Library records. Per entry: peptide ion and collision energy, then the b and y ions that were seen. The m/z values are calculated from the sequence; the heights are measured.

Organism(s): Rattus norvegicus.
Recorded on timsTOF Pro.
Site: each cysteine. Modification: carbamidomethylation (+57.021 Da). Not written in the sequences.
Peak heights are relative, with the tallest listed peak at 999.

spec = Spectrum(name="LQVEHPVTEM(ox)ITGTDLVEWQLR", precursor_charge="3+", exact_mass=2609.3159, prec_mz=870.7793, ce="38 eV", mz_array=[242.150, 288.203, 416.262, 517.269, 580.309, 590.787, 602.341, 607.320, 647.329, 659.344, 697.853, 715.886, 726.364, 731.383, 776.887, 789.403, 803.441, 830.452, 834.401, 890.943, 904.489, 940.477, 943.536, 1033.531, 1058.563, 1162.067, 1180.567, 1216.632, 1293.651, 1317.680, 1394.698, 1552.768], intensity_array=[266, 151, 477, 407, 367, 808, 622, 326, 417, 241, 286, 326, 452, 833, 377, 266, 733, 999, 301, 502, 271, 276, 251, 241, 407, 45, 211, 462, 130, 261, 196, 206], ion=["b2", "y2", "y3", "b9++", "y9++", "b10++", "y4", "b5", "b11++", "y11++", "b12++", "y12++", "b13++", "y5", "b14++", "y13++", "b7", "y6", "b15++", "b16++", "b8", "b17++", "y7", "b9", "y8", "b20++", "b10", "y10", "b11", "y11", "b12", "b14"])

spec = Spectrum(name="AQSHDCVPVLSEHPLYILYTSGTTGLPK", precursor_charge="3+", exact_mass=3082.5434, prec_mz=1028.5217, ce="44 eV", mz_array=[244.166, 424.194, 515.319, 539.221, 673.388, 699.252, 730.833, 760.420, 798.320, 812.453, 835.901, 861.468, 880.983, 917.433, 973.975, 989.020, 994.441, 1024.531, 1030.517, 1045.562, 1107.525, 1112.049, 1137.615, 1143.623, 1193.157, 1250.699, 1273.172, 1323.600, 1364.158, 1413.762, 1420.700, 1460.659, 1526.846], intensity_array=[681, 481, 527, 854, 536, 554, 645, 599, 718, 581, 545, 481, 917, 509, 481, 917, 400, 618, 999, 527, 209, 581, 563, 881, 618, 536, 509, 400, 572, 200, 82, 227, 372], ion=["y2", "b4", "y5", "b5", "y7", "b6", "b13++", "y8", "b7", "y15++", "b15++", "y9", "y16++", "b16++", "b17++", "y18++", "b9", "y10", "b18++", "y19++", "b10", "b19++", "y11", "y21++", "y22++", "y12", "y23++", "b12", "b25++", "y13", "b26++", "b13", "y14"])

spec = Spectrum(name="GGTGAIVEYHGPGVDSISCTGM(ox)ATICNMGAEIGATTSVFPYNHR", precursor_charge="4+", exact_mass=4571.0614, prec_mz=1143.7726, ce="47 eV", mz_array=[417.206, 457.241, 556.309, 648.323, 686.337, 705.836, 749.352, 805.894, 831.915, 929.425, 932.474, 979.949, 985.474, 1008.460, 1019.506, 1042.495, 1062.983, 1081.978, 1117.496, 1119.525, 1120.553, 1139.548, 1170.049, 1224.562, 1279.085, 1292.638, 1304.578, 1307.596, 1349.660, 1358.120, 1410.665, 1438.135, 1481.651], intensity_array=[990, 738, 729, 666, 405, 765, 981, 495, 549, 792, 351, 999, 315, 576, 288, 333, 396, 648, 333, 198, 468, 738, 576, 207, 567, 234, 846, 369, 342, 486, 486, 576, 306], ion=["y6++", "b6", "b7", "b14++", "y5", "b15++", "b16++", "b17++", "y15++", "b19++", "y7", "b20++", "b10", "b21++", "y8", "b11", "y19++", "b22++", "b23++", "y20++", "y9", "b12", "y21++", "b25++", "y23++", "y11", "b26++", "y24++", "y12", "y25++", "b15", "y26++", "y27++"])

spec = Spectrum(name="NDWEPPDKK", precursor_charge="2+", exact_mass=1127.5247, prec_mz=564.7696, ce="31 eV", mz_array=[275.208, 416.156, 487.287, 545.199, 584.340, 642.252, 713.383, 899.462, 1014.489], intensity_array=[769, 417, 618, 503, 999, 690, 920, 970, 431], ion=["y2", "b3", "y4", "b4", "y5", "b5", "y6", "y7", "y8"])

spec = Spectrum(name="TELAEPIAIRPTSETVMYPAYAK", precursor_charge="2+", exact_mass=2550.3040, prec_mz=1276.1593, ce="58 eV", mz_array=[549.303, 641.314, 712.366, 843.407, 942.475], intensity_array=[450, 383, 999, 533, 866], ion=["y5", "b6", "y6", "y7", "y8"])

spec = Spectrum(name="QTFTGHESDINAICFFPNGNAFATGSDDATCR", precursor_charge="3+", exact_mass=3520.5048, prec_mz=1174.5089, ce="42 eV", mz_array=[622.261, 651.292, 672.310, 707.833, 737.288, 861.383, 881.342, 934.917, 982.389, 983.444, 1053.427, 1054.433, 1116.496, 1230.539, 1414.660], intensity_array=[386, 310, 368, 999, 222, 374, 240, 368, 257, 421, 129, 380, 169, 397, 58], ion=["y5", "b12++", "b6", "b13++", "y6", "b15++", "y8", "b16++", "y9", "b17++", "y10", "y19++", "b10", "b11", "b13"])

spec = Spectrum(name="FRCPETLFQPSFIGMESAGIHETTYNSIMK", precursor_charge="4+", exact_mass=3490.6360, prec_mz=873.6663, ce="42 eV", mz_array=[278.153, 391.237, 396.179, 452.721, 464.207, 478.269, 526.255, 590.284, 592.312, 612.290, 638.811, 668.832, 682.327, 690.303, 697.343, 732.861, 755.376, 755.861, 776.377, 791.350, 812.403, 840.898, 840.914, 856.423, 904.435, 906.419, 906.434, 934.930, 957.471, 991.471, 1051.503, 1065.006, 1078.501, 1086.514, 1108.522, 1157.048, 1179.562, 1221.077, 1223.573, 1363.646, 1393.678, 1551.747, 1680.790], intensity_array=[229, 175, 298, 366, 229, 69, 512, 472, 135, 186, 320, 160, 312, 335, 160, 186, 177, 289, 504, 338, 177, 312, 94, 94, 527, 246, 74, 999, 209, 183, 930, 169, 157, 266, 152, 899, 289, 172, 103, 117, 155, 69, 54], ion=["y2", "y3", "b6++", "b7++", "b3", "y4", "b8++", "b9++", "y5", "y10++", "b10++", "y11++", "b11++", "b5", "y12++", "y13++", "y6", "b12++", "y14++", "b6", "b13++", "y15++", "b14++", "y7", "b7", "y16++", "b15++", "y17++", "y8", "y18++", "b8", "y19++", "b19++", "y9", "y20++", "y21++", "b9", "y22++", "y10", "b11", "y12", "y14", "y15"])

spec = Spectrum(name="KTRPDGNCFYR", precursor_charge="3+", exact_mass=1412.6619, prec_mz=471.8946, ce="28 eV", mz_array=[338.182, 485.251, 538.751, 592.767, 598.331, 643.291, 645.281, 655.352, 759.324, 769.395, 816.346, 931.373, 1028.425], intensity_array=[388, 380, 334, 334, 106, 999, 235, 254, 285, 91, 270, 228, 251], ion=["y2", "y3", "b9++", "y9++", "b5", "y10++", "y4", "b6", "y5", "b7", "y6", "y7", "y8"])

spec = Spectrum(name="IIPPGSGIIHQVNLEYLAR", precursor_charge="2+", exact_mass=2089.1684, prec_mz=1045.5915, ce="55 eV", mz_array=[227.175, 522.303, 565.334, 622.356, 651.346, 735.440, 764.430, 848.524, 878.473, 977.541, 1105.600, 1242.659, 1355.743, 1468.827], intensity_array=[851, 396, 198, 287, 594, 574, 346, 999, 326, 208, 722, 208, 376, 336], ion=["b2", "y4", "b6", "b7", "y5", "b8", "y6", "b9", "y7", "y8", "y9", "y10", "y11", "y12"])

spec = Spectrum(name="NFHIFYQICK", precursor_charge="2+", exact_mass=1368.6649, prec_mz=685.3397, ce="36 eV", mz_array=[307.143, 399.178, 512.262, 548.286, 659.330, 711.349, 822.393, 858.418, 950.452, 971.502, 1063.536, 1108.561], intensity_array=[794, 917, 370, 643, 356, 999, 547, 137, 766, 274, 329, 438], ion=["y2", "b3", "b4", "y4", "b5", "y5", "b6", "y6", "b7", "y7", "b8", "y8"])

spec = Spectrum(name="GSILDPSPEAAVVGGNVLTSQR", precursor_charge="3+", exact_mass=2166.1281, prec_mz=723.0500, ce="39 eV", mz_array=[258.145, 371.229, 390.210, 486.256, 491.257, 515.786, 583.309, 604.341, 670.341, 703.410, 749.405, 817.453, 841.447, 874.474, 896.436, 931.496, 967.473, 1030.564, 1038.510, 1129.632, 1137.579, 1200.670, 1236.647, 1271.707, 1400.749], intensity_array=[281, 400, 327, 244, 216, 290, 134, 576, 244, 580, 557, 354, 239, 354, 189, 999, 258, 276, 419, 207, 387, 170, 124, 212, 272], ion=["b3", "b4", "y3", "b5", "y4", "y10++", "b6", "y5", "b7", "y6", "y15++", "y7", "y17++", "y8", "b9", "y9", "b10", "y10", "b11", "y11", "b12", "y12", "b13", "y13", "y14"])

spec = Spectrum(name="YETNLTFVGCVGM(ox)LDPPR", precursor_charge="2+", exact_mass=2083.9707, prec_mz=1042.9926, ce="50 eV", mz_array=[369.224, 484.251, 621.288, 722.336, 744.371, 801.392, 869.404, 968.472, 1060.491, 1117.513, 1216.581], intensity_array=[999, 548, 651, 429, 696, 474, 326, 296, 266, 229, 318], ion=["y3", "y4", "b5", "b6", "y6", "y7", "b7", "b8", "y9", "y10", "y11"])

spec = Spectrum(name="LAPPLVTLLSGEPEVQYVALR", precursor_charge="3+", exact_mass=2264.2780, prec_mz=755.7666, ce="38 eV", mz_array=[288.203, 359.240, 379.234, 458.309, 537.801, 591.386, 621.372, 692.434, 730.891, 749.430, 787.433, 805.518, 848.499, 918.602, 977.541, 992.559, 1005.634, 1041.086, 1062.656, 1074.594, 1076.604, 1191.698, 1203.637, 1347.690, 1417.794], intensity_array=[294, 666, 526, 713, 713, 139, 775, 201, 906, 999, 713, 581, 426, 279, 155, 77, 403, 488, 349, 612, 271, 387, 418, 310, 248], ion=["y2", "y3", "b4", "y4", "y9++", "b6", "y5", "b7", "y13++", "y6", "y14++", "b8", "y7", "b9", "y8", "y18++", "b10", "y19++", "b11", "y9", "y20++", "b12", "y10", "y12", "b14"])

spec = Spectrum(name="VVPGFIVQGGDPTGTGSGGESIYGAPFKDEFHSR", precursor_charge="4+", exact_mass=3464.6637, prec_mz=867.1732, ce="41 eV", mz_array=[262.151, 546.278, 581.786, 613.371, 675.321, 727.347, 790.348, 992.463, 1020.974, 1069.568, 1100.009, 1150.533, 1199.059, 1313.594], intensity_array=[459, 377, 74, 287, 606, 794, 352, 508, 622, 279, 999, 74, 581, 679], ion=["y2", "y4", "y9++", "b6", "y5", "y12++", "y6", "y18++", "y19++", "b11", "y21++", "y22++", "y23++", "y26++"])